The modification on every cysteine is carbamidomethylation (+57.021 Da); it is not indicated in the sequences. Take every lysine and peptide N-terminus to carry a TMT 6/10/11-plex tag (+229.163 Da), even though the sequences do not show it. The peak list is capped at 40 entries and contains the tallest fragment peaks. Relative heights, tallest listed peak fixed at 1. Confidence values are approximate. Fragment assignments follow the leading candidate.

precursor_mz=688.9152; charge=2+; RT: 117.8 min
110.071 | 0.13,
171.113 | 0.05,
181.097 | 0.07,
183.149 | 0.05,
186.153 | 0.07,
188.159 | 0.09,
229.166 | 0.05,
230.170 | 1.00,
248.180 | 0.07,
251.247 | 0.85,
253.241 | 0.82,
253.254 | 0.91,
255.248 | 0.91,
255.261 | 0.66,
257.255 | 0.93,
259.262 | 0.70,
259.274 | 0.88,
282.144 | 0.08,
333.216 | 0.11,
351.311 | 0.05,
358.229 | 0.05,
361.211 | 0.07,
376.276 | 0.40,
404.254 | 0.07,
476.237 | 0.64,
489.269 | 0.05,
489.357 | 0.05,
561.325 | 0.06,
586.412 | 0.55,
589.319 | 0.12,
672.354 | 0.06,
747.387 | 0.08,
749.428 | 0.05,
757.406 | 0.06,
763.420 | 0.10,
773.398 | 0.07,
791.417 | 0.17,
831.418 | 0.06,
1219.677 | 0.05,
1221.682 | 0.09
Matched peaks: 376.276 y1 +K, 489.357 y2 +I, 586.412 y3 +P, 361.211 b1 +M, 476.237 b2 +D, 589.319 b3 +L, 791.417 b5 +TT, 672.354 b4-H2O, 333.216 a1, 561.325 a3, 763.420 a5, 230.170 whole tag
Proposed peptides:
1. MDLTTPIK (99%)
Modifications: only the fixed ones
Formula: C56[13C]8H111N11[15N]2O17S
Theoretical neutral mass: 1375.8151 Da
Share of listed intensity explained: 29%
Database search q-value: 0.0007
Order taken from the database: none

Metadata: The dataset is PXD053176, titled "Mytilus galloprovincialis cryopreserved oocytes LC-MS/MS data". Sample origin: Mytilus galloprovincialis. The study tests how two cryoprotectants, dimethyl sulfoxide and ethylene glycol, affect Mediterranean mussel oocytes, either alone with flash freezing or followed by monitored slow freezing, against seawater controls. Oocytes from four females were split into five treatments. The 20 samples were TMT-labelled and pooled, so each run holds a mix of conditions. Sample details: material: oocytes; multiplexed conditions: seawater control, DMSO 1.5 M, ethylene glycol 1.5 M, each cryoprotectant with flash freezing or monitored slow freezing; fraction: 5. Proteins were subjected to digestion with trypsin. For these measurements the instrument was LTQ Orbitrap Elite.